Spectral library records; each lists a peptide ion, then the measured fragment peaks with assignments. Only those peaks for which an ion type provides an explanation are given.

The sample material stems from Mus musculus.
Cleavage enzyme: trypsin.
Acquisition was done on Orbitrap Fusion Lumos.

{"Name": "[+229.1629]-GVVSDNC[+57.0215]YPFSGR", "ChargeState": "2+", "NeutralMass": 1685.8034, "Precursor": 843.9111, "mz_array": [120.081, 133.043, 136.076, 158.093, 175.119, 215.114, 217.134, 230.171, 232.141, 245.129, 259.197, 275.081, 287.192, 302.147, 317.110, 319.173, 332.161, 358.266, 386.261, 449.215, 457.335, 477.141, 485.330, 546.268, 563.295, 572.362, 687.389, 709.332, 726.359, 773.437, 801.432, 886.388, 933.467, 961.462, 983.406, 1000.432, 1096.530, 1115.460, 1124.526, 1202.490, 1301.560], "intensity_array": [0.091, 0.159, 0.643, 0.272, 0.488, 0.087, 0.439, 1.000, 0.163, 0.276, 0.234, 0.104, 0.930, 0.182, 0.096, 0.173, 0.192, 0.821, 0.914, 0.112, 0.178, 0.098, 0.584, 0.408, 0.576, 0.212, 0.797, 0.098, 0.195, 0.081, 0.456, 0.127, 0.508, 0.438, 0.191, 0.924, 0.193, 0.070, 0.137, 0.238, 0.209], "assignment": ["imm. F", "imm. C(cam)", "imm. Y", "y(1)-NH3", "y(1)", "y(2)-NH3", "internal PF-CO", "tag ion", "y(2)", "internal PF", "a(1)", "internal NC[+57.0215]", "b(1)", "y(3)-NH3", "internal SDN", "y(3)", "internal PFS", "a(2)", "b(2)", "y(4)-NH3", "a(3)", "internal SDNC[+57.0215]", "b(3)", "y(5)-NH3", "y(5)", "b(4)", "b(5)", "y(6)-NH3", "y(6)", "a(6)", "b(6)", "y(7)", "a(7)", "b(7)", "y(8)-NH3", "y(8)", "a(8)", "y(9)", "b(8)", "y(10)", "y(11)"]}
Confidence: confident, 99%

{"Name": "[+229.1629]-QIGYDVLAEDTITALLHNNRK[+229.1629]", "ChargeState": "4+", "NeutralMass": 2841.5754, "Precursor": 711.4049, "mz_array": [136.076, 173.092, 185.129, 201.087, 217.082, 230.171, 245.077, 252.109, 279.098, 286.177, 316.115, 330.235, 336.120, 346.125, 358.230, 376.277, 440.752, 443.319, 449.265, 449.767, 471.314, 505.808, 528.336, 562.349, 562.852, 597.869, 629.393, 648.393, 691.400, 704.934, 705.436, 743.440, 755.459, 755.960, 760.464, 806.426, 812.973, 868.986, 877.497, 880.497, 897.524, 904.506, 905.495, 913.011, 913.514, 1010.608, 1018.578, 1089.617, 1123.688, 1194.726, 1195.739, 1295.773], "intensity_array": [0.096, 0.068, 0.045, 0.075, 0.048, 0.210, 0.038, 0.027, 0.064, 0.039, 0.036, 0.048, 0.048, 0.036, 0.238, 0.083, 0.042, 0.028, 0.039, 0.044, 0.118, 0.059, 0.195, 0.052, 0.063, 0.089, 0.035, 0.275, 0.070, 0.072, 0.106, 0.047, 0.067, 0.093, 0.063, 1.000, 0.105, 0.048, 0.090, 0.048, 0.072, 0.054, 0.417, 0.062, 0.109, 0.093, 0.083, 0.045, 0.036, 0.038, 0.040, 0.054], "assignment": ["imm. Y", "internal TA", "internal LA", "internal AE", "internal DT", "tag ion", "internal ED", "internal HN", "internal YD", "internal ITA", "internal AED", "a(1)", "internal GYD", "internal EDT", "b(1)", "y(1)", "y(5)-NH3++", "a(2)", "y(5)++", "y(5)++ iso1", "b(2)", "y(6)++", "b(3)", "y(7)++", "y(7)++ iso1", "y(8)++", "y(3)-NH3", "y(9)++", "b(4)", "y(10)++", "y(10)++ iso1", "y(4)-NH3", "y(11)++", "y(11)++ iso1", "y(4)", "b(5)", "y(12)++", "y(13)-NH3++", "y(13)++", "y(5)-NH3", "y(5)", "y(14)-NH3++", "b(6)", "y(14)++", "y(14)++ iso1", "y(6)", "b(7)", "b(8)", "y(7)", "y(8)", "y(8) iso1", "y(9)"]}
Confidence: confident, 99%

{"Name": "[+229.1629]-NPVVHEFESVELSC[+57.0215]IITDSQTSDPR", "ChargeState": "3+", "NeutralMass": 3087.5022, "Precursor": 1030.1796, "mz_array": [120.081, 133.043, 157.109, 158.093, 175.119, 230.171, 243.135, 254.162, 255.146, 267.110, 272.172, 344.214, 366.178, 388.735, 396.167, 414.180, 441.268, 453.256, 512.340, 526.791, 540.335, 543.221, 591.312, 611.408, 625.823, 634.828, 639.404, 675.357, 748.469, 748.884, 749.387, 776.463, 790.369, 840.437, 905.506], "intensity_array": [0.028, 0.021, 0.022, 0.024, 0.173, 0.066, 0.020, 0.027, 0.085, 0.064, 1.000, 0.089, 0.038, 0.185, 0.033, 0.020, 0.046, 0.250, 0.058, 0.065, 0.253, 0.021, 0.123, 0.024, 0.179, 0.099, 0.382, 0.032, 0.024, 0.038, 0.057, 0.074, 0.047, 0.022, 0.042], "assignment": ["imm. F", "imm. C(cam)", "y(1)-H2O", "y(1)-NH3", "y(1)", "tag ion", "internal EL", "y(2)-H2O", "y(2)-NH3", "internal HE", "y(2)", "b(1)", "internal VHE", "b(5)++", "internal HEF-H2O", "internal HEF", "b(2)", "b(6)++", "a(3)", "b(7)++", "b(3)", "internal HEFE", "b(8)++", "a(4)", "b(9)-H2O++", "b(9)++", "b(4)", "b(10)-H2O++", "a(5)", "b(11)++", "b(11)++ iso1", "b(5)", "y(7)", "b(13)-NH3++", "b(6)"]}
Confidence: confident, 99%

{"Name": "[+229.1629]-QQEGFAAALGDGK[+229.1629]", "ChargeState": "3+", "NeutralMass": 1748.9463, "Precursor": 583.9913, "mz_array": [120.081, 230.171, 358.230, 376.277, 433.298, 486.288, 548.325, 587.336, 605.347, 615.331, 672.353, 718.430, 789.469, 791.425, 819.421, 890.458, 961.495, 1032.532], "intensity_array": [0.723, 1.000, 0.106, 0.955, 0.678, 0.144, 0.252, 0.071, 0.890, 0.182, 0.862, 0.145, 0.060, 0.212, 0.680, 0.454, 0.333, 0.188], "assignment": ["imm. F", "tag ion", "b(1)", "y(1)", "y(2)", "b(2)", "y(3)", "a(3)", "y(4)", "b(3)", "b(4)", "y(5)", "y(6)", "a(5)", "b(5)", "b(6)", "b(7)", "b(8)"]}
Confidence: confident, 99%

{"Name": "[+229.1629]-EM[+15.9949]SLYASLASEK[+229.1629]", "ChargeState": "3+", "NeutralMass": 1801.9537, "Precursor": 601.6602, "mz_array": [136.076, 159.077, 173.129, 201.124, 207.113, 230.171, 235.108, 304.130, 322.141, 331.219, 359.214, 376.277, 442.251, 487.309, 505.320, 506.250, 529.284, 565.286, 574.341, 575.271, 592.352, 593.282, 642.368, 645.379, 663.389, 678.371, 688.356, 706.366, 776.474, 805.431, 841.435, 845.495, 863.505, 869.429, 876.468, 934.543, 940.467, 963.500, 999.504, 1009.488, 1027.499], "intensity_array": [0.761, 0.046, 0.145, 0.064, 0.033, 0.350, 0.032, 0.139, 0.024, 0.029, 0.085, 0.596, 0.030, 0.061, 0.334, 0.095, 0.125, 0.084, 0.052, 0.162, 0.898, 0.592, 0.217, 0.114, 0.732, 0.187, 0.075, 1.000, 0.079, 0.193, 0.065, 0.023, 0.086, 0.413, 0.121, 0.032, 0.187, 0.110, 0.026, 0.369, 0.183], "assignment": ["imm. Y", "internal AS", "internal SL-CO", "internal SL", "internal YA-CO", "tag ion", "internal YA", "internal YAS-H2O", "internal YAS", "a(1)", "b(1)", "y(1)", "b(2)-CH4SO", "y(2)-H2O", "y(2)", "b(2)", "b(3)-CH4SO", "a(3)", "y(3)-H2O", "b(3)-H2O", "y(3)", "b(3)", "b(4)-CH4SO", "y(4)-H2O", "y(4)", "a(4)", "b(4)-H2O", "b(4)", "y(5)", "b(5)-CH4SO", "a(5)", "y(6)-H2O", "y(6)", "b(5)", "b(6)-CH4SO", "y(7)", "b(6)", "b(7)-CH4SO", "a(7)", "b(7)-H2O", "b(7)"]}
Confidence: confident, 99%